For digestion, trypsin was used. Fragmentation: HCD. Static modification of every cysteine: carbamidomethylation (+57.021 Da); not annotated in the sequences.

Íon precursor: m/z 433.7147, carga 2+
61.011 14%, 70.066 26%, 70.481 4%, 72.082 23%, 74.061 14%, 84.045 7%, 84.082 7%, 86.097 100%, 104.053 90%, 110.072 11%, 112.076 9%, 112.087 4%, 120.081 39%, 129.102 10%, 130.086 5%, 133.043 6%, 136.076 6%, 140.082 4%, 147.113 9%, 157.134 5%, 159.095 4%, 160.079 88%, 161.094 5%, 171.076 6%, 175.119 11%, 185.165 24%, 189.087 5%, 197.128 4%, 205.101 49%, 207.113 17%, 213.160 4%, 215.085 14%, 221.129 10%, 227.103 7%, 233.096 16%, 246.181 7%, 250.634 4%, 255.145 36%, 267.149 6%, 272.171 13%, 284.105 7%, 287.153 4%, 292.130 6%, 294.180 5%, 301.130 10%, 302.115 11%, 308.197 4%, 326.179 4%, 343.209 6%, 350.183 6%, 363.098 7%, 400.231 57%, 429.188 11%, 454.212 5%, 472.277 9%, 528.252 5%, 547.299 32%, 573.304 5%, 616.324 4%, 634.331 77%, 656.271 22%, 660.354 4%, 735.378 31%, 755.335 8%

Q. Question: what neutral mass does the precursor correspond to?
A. 865.415 Da. Working: subtract the proton mass 1.00728 from the m/z, then multiply by 2.

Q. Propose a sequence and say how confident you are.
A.
1. MTSFGAPR, 0.99

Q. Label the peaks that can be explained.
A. 70.07 (imm. P) | 74.06 (imm. T) | 104.05 (imm. M) | 112.09 (imm. R-NH3) | 120.08 (imm. F) | 161.09 (int TS-CO) | 171.08 (int TS-H2O) | 175.12 (y1+) | 189.09 (int TS) | 205.10 (a2+) | 215.09 (b2-H2O+) | 233.10 (b2+) | 255.15 (y2-NH3+) | 272.17 (y2+) | 292.13 (a3+) | 302.12 (b3-H2O+) | 326.18 (y3-NH3+) | 343.21 (y3+) | 400.23 (y4+) | 547.30 (y5+) | 616.32 (y6-H2O+) | 634.33 (y6+) | 735.38 (y7+)

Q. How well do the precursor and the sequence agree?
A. With a calculated m/z of 433.7131, the error comes to +3.7 ppm.

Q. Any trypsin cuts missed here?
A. Missed cleavages: none.

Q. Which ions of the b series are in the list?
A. b2.

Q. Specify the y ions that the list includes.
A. y1, y2, y3, y4, y5, y6 and y7.